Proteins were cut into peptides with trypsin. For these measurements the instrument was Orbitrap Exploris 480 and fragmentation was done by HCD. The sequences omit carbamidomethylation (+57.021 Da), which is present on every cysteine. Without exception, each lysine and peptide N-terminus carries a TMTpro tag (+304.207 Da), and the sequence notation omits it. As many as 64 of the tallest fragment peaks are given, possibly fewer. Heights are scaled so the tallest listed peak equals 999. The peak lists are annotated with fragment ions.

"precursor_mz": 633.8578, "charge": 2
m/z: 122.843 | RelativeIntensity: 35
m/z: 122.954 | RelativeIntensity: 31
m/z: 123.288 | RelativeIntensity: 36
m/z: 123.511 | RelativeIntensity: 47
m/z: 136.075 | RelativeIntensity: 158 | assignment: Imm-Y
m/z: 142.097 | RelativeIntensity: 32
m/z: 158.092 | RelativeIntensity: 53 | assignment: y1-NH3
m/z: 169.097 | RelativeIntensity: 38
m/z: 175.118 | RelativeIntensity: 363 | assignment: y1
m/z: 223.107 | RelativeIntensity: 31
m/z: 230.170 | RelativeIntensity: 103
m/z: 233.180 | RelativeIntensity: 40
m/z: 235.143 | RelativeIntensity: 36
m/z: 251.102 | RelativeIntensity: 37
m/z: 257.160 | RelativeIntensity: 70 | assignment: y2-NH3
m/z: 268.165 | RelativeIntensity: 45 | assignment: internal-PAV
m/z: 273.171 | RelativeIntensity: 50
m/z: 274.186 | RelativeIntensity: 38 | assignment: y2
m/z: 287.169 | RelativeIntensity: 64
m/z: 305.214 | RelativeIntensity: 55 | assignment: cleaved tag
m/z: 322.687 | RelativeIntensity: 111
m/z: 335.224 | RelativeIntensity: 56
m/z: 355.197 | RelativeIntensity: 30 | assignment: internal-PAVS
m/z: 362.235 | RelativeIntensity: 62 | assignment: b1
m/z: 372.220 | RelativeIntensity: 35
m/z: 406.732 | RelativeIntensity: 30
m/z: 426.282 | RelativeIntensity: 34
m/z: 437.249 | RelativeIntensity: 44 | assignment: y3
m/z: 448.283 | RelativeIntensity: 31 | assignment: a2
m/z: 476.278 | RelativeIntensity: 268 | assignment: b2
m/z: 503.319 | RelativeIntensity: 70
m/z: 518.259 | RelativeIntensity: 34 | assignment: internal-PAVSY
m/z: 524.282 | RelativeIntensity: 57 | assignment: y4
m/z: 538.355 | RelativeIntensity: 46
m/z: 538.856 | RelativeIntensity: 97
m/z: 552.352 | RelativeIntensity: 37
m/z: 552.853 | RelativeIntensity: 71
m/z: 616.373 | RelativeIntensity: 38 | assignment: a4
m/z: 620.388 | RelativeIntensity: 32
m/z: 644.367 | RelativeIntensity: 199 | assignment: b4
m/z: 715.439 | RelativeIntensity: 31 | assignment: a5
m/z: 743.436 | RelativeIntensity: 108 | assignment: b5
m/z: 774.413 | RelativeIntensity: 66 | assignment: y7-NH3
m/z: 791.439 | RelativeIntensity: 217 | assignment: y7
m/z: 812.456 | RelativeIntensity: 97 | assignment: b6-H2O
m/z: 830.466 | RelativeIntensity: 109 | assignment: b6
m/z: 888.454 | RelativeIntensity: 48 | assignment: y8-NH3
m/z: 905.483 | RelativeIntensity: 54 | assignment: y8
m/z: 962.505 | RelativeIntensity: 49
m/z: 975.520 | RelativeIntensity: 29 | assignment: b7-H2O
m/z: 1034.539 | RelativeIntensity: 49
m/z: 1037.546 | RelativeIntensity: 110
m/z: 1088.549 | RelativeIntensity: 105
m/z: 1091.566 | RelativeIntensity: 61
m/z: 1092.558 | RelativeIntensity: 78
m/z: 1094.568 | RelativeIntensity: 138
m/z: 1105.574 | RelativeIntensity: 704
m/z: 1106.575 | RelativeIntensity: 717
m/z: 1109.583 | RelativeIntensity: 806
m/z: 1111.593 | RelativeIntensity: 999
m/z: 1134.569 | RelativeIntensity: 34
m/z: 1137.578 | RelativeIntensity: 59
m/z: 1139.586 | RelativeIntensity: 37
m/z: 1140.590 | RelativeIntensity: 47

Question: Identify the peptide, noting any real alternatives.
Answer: GNPAVSYVR
Conf.: confident

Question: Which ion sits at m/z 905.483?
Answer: The peak at m/z 905.483 is assigned to y8, which represents the last 8 residues (NPAVSYVR), charge 1+.

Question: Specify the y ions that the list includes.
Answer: y1, y2, y3, y4, y7 and y8.

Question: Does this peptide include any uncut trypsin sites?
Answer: The peptide contains none.

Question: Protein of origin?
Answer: IgGFc-binding protein (FCGBP, Q9Y6R7), residues 1725 to 1733.